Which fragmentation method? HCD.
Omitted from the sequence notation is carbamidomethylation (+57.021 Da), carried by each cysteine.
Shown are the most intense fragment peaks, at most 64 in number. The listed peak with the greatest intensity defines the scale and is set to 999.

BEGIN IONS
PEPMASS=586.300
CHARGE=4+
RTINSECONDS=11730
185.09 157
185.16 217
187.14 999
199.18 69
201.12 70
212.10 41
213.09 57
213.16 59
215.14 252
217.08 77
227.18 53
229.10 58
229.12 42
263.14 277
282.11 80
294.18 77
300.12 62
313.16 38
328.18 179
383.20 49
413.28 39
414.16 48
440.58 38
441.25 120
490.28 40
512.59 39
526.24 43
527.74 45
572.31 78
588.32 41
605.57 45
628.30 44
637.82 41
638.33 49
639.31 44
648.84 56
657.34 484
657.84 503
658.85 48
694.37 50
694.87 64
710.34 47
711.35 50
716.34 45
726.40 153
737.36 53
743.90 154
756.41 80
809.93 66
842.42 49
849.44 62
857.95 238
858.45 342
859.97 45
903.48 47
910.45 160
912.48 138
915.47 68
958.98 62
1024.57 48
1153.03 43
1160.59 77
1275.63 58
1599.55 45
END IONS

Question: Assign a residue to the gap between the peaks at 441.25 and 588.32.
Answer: Observed difference: 147.07. Matching residue: phenylalanine (F). Residue mass: 147.07.

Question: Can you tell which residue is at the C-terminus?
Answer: The residue is lysine (K).

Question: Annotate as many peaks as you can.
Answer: 294.18 [y2 +FK] | 441.25 [y3 +F] | 588.32 [y4 +F] | 910.45 [y7 +ANH] | 1160.59 [y9 +HL] | 637.82 [y10++ +N] | 694.37 [y11++ +L] | 743.90 [y12++ +V] | 857.95 [y14++ +PM] | 572.31 [y14+++] | 639.31 [y16+++ +SN] | 215.14 [b2 +TI] | 628.30 [b6] | 849.44 [y14-NH3++] | 187.14 [a2] | 282.11 [internal-DPS-H2O] | 300.12 [internal-DPS] | 414.16 [internal-DPSN] | 694.87 [y11++ 13C] | 858.45 [y14++ 13C]

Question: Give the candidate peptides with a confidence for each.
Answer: TIDPSNPMVLNHLANHFFFK (almost certain, 99%)

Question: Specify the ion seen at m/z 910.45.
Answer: m/z 910.45 is due to y7, that is, the last 7 residues (ANHFFFK), charge 1+.